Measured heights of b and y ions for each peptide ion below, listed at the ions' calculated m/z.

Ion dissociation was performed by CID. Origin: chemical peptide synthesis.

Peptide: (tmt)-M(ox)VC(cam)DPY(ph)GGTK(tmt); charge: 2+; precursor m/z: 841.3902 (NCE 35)
931.449[100] <y(6)>
751.332[87] <b(4)>
1046.476[8] <y(7)>
636.305[7] <b(3)>
376.276[6] <y(1)>
476.274[5] <b(2)>
377.206[4] <b(1)>
1305.575[4] <y(9)>
477.323[3] <y(2)>
591.366[3] <y(4)>
1206.506[3] <y(8)>
1306.505[3] <b(9)>
534.345[2] <y(3)>
834.396[2] <y(5)>
1205.457[2] <b(8)>

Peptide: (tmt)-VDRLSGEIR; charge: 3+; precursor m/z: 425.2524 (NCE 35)
493.777[100] <b(7)^2>
288.203[42] <y(2)>
415.746[13] <y(7)^2>
550.319[10] <b(8)^2>
444.266[9] <b(2)>
300.687[7] <b(3)^2>
561.299[5] <y(5)>
175.119[4] <y(1)>
474.267[4] <y(4)>
429.256[3] <b(6)^2>
674.383[3] <y(6)>
329.239[1] <b(1)>
400.745[1] <b(5)^2>

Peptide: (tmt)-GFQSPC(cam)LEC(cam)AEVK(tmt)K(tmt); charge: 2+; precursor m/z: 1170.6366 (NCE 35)
1691.922[100] <y(10)>
1148.561[84] <b(8)>
983.002[50] <b(13)^2>
1508.671[48] <b(11)>
1192.712[38] <y(6)>
562.319[36] <b(3)>
1778.954[36] <y(11)>
832.602[35] <y(3)>
846.465[35] <y(10)^2>
649.351[34] <b(4)>
733.534[34] <y(2)>
889.981[30] <y(11)^2>
1032.682[27] <y(5)>
1607.740[27] <b(12)>
1964.997[27] <b(13)>
906.434[26] <b(6)>
1321.755[23] <y(7)>
1019.518[22] <b(7)>
961.645[21] <y(4)>
376.276[16] <y(1)>
1027.544[16] <y(13)^2>
954.010[14] <y(12)^2>
1434.839[13] <y(8)>
434.260[10] <b(2)>
1308.591[9] <b(9)>
1379.629[9] <b(10)>
1594.870[5] <y(9)>
1907.013[5] <y(12)>
746.403[2] <b(5)>
661.381[1] <y(7)^2>
797.938[1] <y(9)^2>

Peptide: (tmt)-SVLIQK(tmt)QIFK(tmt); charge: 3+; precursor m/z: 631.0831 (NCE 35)
684.953[100] <b(8)^2>
564.381[87] <b(6)^2>
523.344[85] <y(2)>
738.489[73] <y(8)^2>
788.024[63] <y(9)^2>
681.947[54] <y(7)^2>
529.355[52] <b(3)>
376.276[47] <y(1)>
758.487[46] <b(9)^2>
561.376[40] <y(5)^2>
642.439[33] <b(4)>
416.271[32] <b(2)>
764.487[30] <y(4)>
770.497[23] <b(5)>
636.428[22] <y(3)>
317.202[21] <b(1)>
1121.745[5] <y(5)>
1249.803[5] <y(6)>
1127.755[3] <b(6)>
188.642[2] <y(1)^2>
1255.814[2] <b(7)>
1362.887[2] <y(7)>
1368.898[2] <b(8)>

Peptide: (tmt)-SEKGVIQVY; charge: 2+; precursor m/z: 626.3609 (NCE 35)
535.824[100] <b(8)^2>
522.292[21] <y(4)>
843.514[19] <b(6)>
486.290[17] <b(7)^2>
971.572[11] <b(7)>
730.430[10] <b(5)>
409.208[6] <y(3)>
574.340[5] <b(3)>
281.150[4] <y(2)>
422.260[3] <b(6)^2>
446.245[2] <b(2)>
468.263[2] <y(8)^2>
182.081[1] <y(1)>

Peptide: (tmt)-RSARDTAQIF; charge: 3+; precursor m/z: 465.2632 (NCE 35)
558.310[100] <b(8)^2>
614.852[90] <b(9)^2>
408.238[55] <b(5)^2>
166.086[18] <y(1)>
458.762[14] <b(6)^2>
279.170[7] <y(2)>
494.280[7] <b(7)^2>
386.271[6] <b(1)>
544.340[6] <b(3)>
272.674[4] <b(3)^2>
407.229[4] <y(3)>
579.314[4] <y(5)>
350.724[3] <b(4)^2>
425.725[2] <y(7)^2>

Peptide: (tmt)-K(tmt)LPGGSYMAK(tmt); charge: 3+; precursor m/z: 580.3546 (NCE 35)
376.276[100] <y(1)>
447.313[92] <y(2)>
499.824[89] <b(6)^2>
646.875[79] <b(8)^2>
350.760[64] <b(2)^2>
1039.544[62] <y(8)>
682.394[60] <b(9)^2>
294.218[49] <b(1)^2>
700.512[40] <b(2)>
456.308[36] <b(5)^2>
741.417[30] <y(4)>
427.797[26] <b(4)^2>
587.428[26] <b(1)>
520.276[23] <y(8)^2>
581.355[19] <b(7)^2>
828.449[15] <y(5)>
885.470[15] <y(6)>
942.492[13] <y(7)>
443.239[11] <y(6)^2>
1152.628[11] <y(9)>
399.286[6] <b(3)^2>
414.728[6] <y(5)^2>
471.749[6] <y(7)^2>
797.565[6] <b(3)>
998.640[6] <b(6)>
188.642[4] <y(1)^2>
911.608[4] <b(5)>
1161.703[4] <b(7)>
1292.744[4] <b(8)>
1363.781[4] <b(9)>
854.586[2] <b(4)>

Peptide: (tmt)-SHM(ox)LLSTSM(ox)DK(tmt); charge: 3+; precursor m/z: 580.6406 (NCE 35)
357.694[100] <b(4)^2>
414.236[92] <b(5)^2>
491.303[48] <y(2)>
301.152[43] <b(3)^2>
638.338[42] <y(3)>
725.370[39] <y(4)>
913.450[38] <y(6)>
827.465[32] <b(5)>
376.276[28] <y(1)>
457.229[28] <y(6)^2>
682.823[28] <b(10)^2>
914.497[23] <b(6)>
826.418[20] <y(5)>
551.792[15] <b(8)^2>
363.189[14] <y(4)^2>
625.310[14] <b(9)^2>
454.261[11] <b(2)>
714.381[11] <b(4)>
413.713[10] <y(5)^2>
508.276[10] <b(7)^2>
513.771[10] <y(7)^2>
319.673[9] <y(3)^2>
570.313[6] <y(8)^2>
601.297[5] <b(3)>
643.830[4] <y(9)^2>
1015.544[4] <b(7)>
1026.534[4] <y(7)>
227.634[3] <b(2)^2>
1102.576[1] <b(8)>